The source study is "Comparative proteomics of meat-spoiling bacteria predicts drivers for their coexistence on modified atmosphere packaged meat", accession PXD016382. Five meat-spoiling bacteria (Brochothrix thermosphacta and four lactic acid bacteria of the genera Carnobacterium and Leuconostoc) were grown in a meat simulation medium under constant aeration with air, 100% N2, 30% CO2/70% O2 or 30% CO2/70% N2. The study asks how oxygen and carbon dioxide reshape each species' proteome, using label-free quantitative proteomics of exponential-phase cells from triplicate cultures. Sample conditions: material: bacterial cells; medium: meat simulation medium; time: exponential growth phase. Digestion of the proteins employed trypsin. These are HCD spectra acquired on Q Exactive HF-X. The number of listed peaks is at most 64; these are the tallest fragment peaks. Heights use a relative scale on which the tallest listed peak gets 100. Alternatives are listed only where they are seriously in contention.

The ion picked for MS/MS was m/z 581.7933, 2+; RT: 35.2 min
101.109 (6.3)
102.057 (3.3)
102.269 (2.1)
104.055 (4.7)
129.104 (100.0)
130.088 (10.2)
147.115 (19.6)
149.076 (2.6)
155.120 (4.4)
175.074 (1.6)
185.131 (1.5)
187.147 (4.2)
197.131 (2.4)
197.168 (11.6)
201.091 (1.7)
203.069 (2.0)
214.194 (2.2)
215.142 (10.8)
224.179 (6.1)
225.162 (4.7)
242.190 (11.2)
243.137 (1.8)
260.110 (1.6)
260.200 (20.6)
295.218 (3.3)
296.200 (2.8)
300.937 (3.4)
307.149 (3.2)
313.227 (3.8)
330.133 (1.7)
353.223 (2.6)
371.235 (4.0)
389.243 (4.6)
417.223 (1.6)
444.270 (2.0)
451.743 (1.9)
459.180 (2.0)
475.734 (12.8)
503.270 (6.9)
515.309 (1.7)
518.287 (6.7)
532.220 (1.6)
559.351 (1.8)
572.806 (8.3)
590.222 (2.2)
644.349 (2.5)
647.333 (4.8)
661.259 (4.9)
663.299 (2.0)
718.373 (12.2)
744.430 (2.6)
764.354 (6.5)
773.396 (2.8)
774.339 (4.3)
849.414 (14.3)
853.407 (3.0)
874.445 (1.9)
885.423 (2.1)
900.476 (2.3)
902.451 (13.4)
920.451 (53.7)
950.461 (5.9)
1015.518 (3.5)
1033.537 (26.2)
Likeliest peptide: EIGVTC[Carbamidomethyl]PVC[Carbamidomethyl]K (confidence 0.99)
Modified residues: carbamidomethylation on C6 and carbamidomethylation on C9; Formula: C48H83N13O16S2; Monoisotopic mass: 1161.5522 Da; Error: +17.0 ppm; Share of listed intensity explained: 56%; Backbone bonds with an ion: 7 of 9; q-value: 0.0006; Protein: DNA topoisomerase 1 (topA, A0AAW9K402); Protein positions: 615-624; Species: Carnobacterium maltaromaticum
Interpreted peaks:
101.109 (6.3) K immonium
102.057 (3.3) a1
102.269 (2.1) unassigned
104.055 (4.7) unassigned
129.104 (100.0) y1-18
130.088 (10.2) y1-17
147.115 (19.6) y1
149.076 (2.6) unassigned
155.120 (4.4) unassigned
175.074 (1.6) unassigned
185.131 (1.5) unassigned
187.147 (4.2) unassigned
197.131 (2.4) unassigned
197.168 (11.6) unassigned
201.091 (1.7) unassigned
203.069 (2.0) unassigned
214.194 (2.2) unassigned
215.142 (10.8) a2
224.179 (6.1) unassigned
225.162 (4.7) unassigned
242.190 (11.2) unassigned
243.137 (1.8) b2
260.110 (1.6) unassigned
260.200 (20.6) unassigned
295.218 (3.3) unassigned
296.200 (2.8) unassigned
300.937 (3.4) unassigned
307.149 (3.2) y2
313.227 (3.8) unassigned
330.133 (1.7) unassigned
353.223 (2.6) unassigned
371.235 (4.0) internal IGVT
389.243 (4.6) unassigned
417.223 (1.6) unassigned
444.270 (2.0) unassigned
451.743 (1.9) unassigned
459.180 (2.0) unassigned
475.734 (12.8) unassigned
503.270 (6.9) y4
515.309 (1.7) unassigned
518.287 (6.7) unassigned
532.220 (1.6) unassigned
559.351 (1.8) unassigned
572.806 (8.3) unassigned
590.222 (2.2) unassigned
644.349 (2.5) unassigned
647.333 (4.8) unassigned
661.259 (4.9) unassigned
663.299 (2.0) y5
718.373 (12.2) unassigned
744.430 (2.6) unassigned
764.354 (6.5) y6
773.396 (2.8) unassigned
774.339 (4.3) unassigned
849.414 (14.3) unassigned
853.407 (3.0) unassigned
874.445 (1.9) unassigned
885.423 (2.1) unassigned
900.476 (2.3) unassigned
902.451 (13.4) y8-18
920.451 (53.7) y8
950.461 (5.9) unassigned
1015.518 (3.5) y9-18
1033.537 (26.2) y9
Likely co-fragmented peptide: KLAMAEEELK [z=2] - b2 242.190, y2 260.200, b3 313.227, y3 389.243, b4 444.270, b5 515.309, y4 518.287, b6 644.349, y5 647.333, y6 718.373, b7 773.396, y7 849.414